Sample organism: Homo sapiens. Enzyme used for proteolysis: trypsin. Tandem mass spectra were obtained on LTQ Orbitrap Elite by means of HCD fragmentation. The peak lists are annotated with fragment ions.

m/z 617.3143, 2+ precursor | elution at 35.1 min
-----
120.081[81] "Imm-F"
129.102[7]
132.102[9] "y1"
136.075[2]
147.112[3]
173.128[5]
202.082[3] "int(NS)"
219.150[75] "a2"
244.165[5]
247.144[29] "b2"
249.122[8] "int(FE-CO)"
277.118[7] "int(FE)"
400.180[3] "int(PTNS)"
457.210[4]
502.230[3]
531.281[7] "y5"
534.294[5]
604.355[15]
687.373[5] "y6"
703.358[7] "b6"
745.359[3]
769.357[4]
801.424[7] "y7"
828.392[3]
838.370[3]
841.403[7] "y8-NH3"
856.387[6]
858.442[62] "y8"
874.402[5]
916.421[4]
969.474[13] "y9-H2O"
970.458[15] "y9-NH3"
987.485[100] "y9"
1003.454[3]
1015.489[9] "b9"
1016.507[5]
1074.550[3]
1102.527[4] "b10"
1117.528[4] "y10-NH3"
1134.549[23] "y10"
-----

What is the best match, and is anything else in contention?
VFEGNRPTNSI (prob. 99%)

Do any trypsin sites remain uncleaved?
None were missed.

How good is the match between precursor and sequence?
That is an error of -0.7 ppm, since the calculated m/z is 617.3148.

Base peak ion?
Identity of m/z 987.485: y9 - the last 9 residues (EGNRPTNSI), charge 1+.